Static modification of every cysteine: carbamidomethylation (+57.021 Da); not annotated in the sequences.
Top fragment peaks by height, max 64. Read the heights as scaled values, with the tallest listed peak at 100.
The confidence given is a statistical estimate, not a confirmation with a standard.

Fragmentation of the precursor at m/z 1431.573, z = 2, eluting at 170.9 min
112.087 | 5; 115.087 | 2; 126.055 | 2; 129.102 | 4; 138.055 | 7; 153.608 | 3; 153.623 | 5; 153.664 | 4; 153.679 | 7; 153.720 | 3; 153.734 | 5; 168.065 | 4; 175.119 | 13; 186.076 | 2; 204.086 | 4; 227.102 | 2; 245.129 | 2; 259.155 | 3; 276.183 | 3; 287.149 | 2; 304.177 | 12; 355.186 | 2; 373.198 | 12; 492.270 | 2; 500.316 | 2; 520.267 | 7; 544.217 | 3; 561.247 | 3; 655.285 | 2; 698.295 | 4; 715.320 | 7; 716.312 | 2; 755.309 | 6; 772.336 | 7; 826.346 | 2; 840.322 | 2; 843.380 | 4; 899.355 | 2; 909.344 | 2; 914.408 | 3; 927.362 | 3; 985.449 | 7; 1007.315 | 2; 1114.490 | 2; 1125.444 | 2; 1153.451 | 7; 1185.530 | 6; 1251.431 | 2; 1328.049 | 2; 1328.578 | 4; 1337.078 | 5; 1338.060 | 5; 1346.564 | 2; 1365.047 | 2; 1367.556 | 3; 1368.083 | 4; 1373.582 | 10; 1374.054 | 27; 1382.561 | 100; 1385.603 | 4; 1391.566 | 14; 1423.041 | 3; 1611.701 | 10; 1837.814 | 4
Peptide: RFS(ph)FCCSPEPEAEAEAAAGPGPCER
Match probability: 95%
PTMs: phosphorylation on S3
Elemental formula: C115H173N34O44PS3
Cleavages seen: 13 of 24
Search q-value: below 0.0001
Protein's organism: Homo sapiens
Peak labels: 112.087 [immonium R-NH3], 175.119 [y1], 227.102 [int. PE], 276.183 [a2], 287.149 [b2-NH3], 304.177 [b2], 373.198 [b3-H3PO4], 520.267 [b4-H3PO4], 544.217 [y4-NH3], 561.247 [y4], 698.295 [y6-NH3], 715.320 [y6], 755.309 [y7-NH3], 772.336 [y7], 826.346 [y8-NH3], 840.322 [b6-H3PO4], 843.380 [y8], 914.408 [y9], 927.362 [b7-H3PO4], 985.449 [y10], 1007.315 [b7-H2O], 1114.490 [y11], 1153.451 [b9-H3PO4], 1185.530 [y12], 1251.431 [b9], 1382.561 [precursor-H3PO4^2], 1385.603 [y14], 1423.041 [precursor-NH3^2], 1611.701 [y16], 1837.814 [y18]

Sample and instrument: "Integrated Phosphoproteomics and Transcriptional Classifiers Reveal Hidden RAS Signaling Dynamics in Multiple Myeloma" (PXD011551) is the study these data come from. Biological source: Homo sapiens. Phosphoproteomics of human multiple myeloma cell lines to study RAS-related signaling. Here two lines, MM.1S and AMO-1, are profiled in three biological replicates each, label-free. Protein cleavage by trypsin. MS2 spectra: HCD, acquired on Q Exactive Plus.